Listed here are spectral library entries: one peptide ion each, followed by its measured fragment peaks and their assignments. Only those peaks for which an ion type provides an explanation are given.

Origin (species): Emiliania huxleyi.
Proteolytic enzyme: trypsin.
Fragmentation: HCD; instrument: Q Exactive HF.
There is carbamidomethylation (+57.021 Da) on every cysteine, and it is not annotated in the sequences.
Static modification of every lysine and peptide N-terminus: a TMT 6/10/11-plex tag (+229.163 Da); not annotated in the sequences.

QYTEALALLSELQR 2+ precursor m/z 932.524
101.071; I=47 immonium Q
102.056; I=43 immonium E
136.076; I=126 immonium Y
158.093; I=80 y1-17
175.119; I=301 y1
230.171; I=999 intact tag
286.152; I=58 y2-17
330.234; I=196 a1
358.229; I=314 b1
416.262; I=113 y3
493.298; I=77 a2
521.293; I=77 b2
751.383; I=126 b4
822.422; I=149 b5
929.539; I=56 y8
935.503; I=95 b6
1006.542; I=129 b7
1113.664; I=42 y10
How sure: firm

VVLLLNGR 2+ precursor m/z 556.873
112.087; I=56 immonium R-17
158.093; I=190 y1-17
175.119; I=284 y1
185.165; I=45 int. VL-28
199.181; I=65 int. LL-28
213.160; I=95 int. VL
215.114; I=70 y2-17
227.175; I=68 int. LL
228.134; I=32 int. LN
230.170; I=999 intact tag
232.141; I=73 y2
301.244; I=300 a1
326.244; I=71 int. VLL
329.157; I=112 y3-17
329.239; I=416 b1
346.184; I=27 y3
400.312; I=41 a2
428.307; I=386 b2
442.241; I=38 y4-17
459.267; I=34 y4
513.396; I=36 a3
541.391; I=475 b3
572.352; I=45 y5
626.481; I=28 a4
654.475; I=330 b4
685.436; I=59 y6
767.560; I=34 b5
784.504; I=129 y7
How sure: firm

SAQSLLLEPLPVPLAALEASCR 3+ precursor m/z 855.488
175.119; I=198 y1
230.171; I=581 intact tag
282.181; I=360 int. PLA
294.182; I=69 int. PVP
308.197; I=142 int. PLP
317.203; I=144 b1
340.187; I=70 int. LEP
353.219; I=171 int. PLAA
388.240; I=190 b2
407.266; I=65 int. PLPV
422.182; I=97 y3
493.219; I=252 y4
516.299; I=309 b3
575.336; I=84 a4
585.320; I=569 b4-18
603.331; I=798 b4
622.262; I=188 y5
688.419; I=112 a5
698.404; I=185 b5-18
716.414; I=999 b5
735.346; I=108 y6
806.383; I=137 y7
829.499; I=835 b6
877.420; I=354 y8
942.583; I=174 b7
990.502; I=73 y9
1071.626; I=166 b8
1087.558; I=363 y10
1283.681; I=60 y12
How sure: firm

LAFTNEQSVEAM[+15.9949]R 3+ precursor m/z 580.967
102.055; I=81 immonium E
112.087; I=44 immonium R-17
120.081; I=379 immonium F
158.093; I=158 y1-17
175.119; I=435 y1
230.170; I=999 intact tag
315.260; I=143 a1
329.193; I=137 y3-64
343.255; I=296 b1
386.297; I=63 a2
393.191; I=46 y3
414.292; I=503 b2
458.236; I=192 y4-64
522.234; I=54 y4
533.366; I=73 a3
557.305; I=82 y5-64
561.360; I=269 b3
644.336; I=158 y6-64
644.398; I=50 b4-18
662.407; I=68 b4
776.451; I=59 b5
How sure: firm

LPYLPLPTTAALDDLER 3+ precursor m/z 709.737
136.076; I=415 immonium Y
158.093; I=62 y1-17
175.119; I=381 y1
230.170; I=999 intact tag
282.145; I=163 int. PTT-18
300.156; I=69 int. PTT
315.260; I=241 a1
343.255; I=633 b1
417.246; I=251 y3
440.308; I=91 b2
532.273; I=186 y4
575.376; I=128 a3
603.371; I=536 b3
647.299; I=76 y5
688.461; I=150 a4
716.455; I=632 b4
760.382; I=79 y6
831.421; I=119 y7
902.458; I=97 y8
926.592; I=150 b6
1003.507; I=84 y9
How sure: firm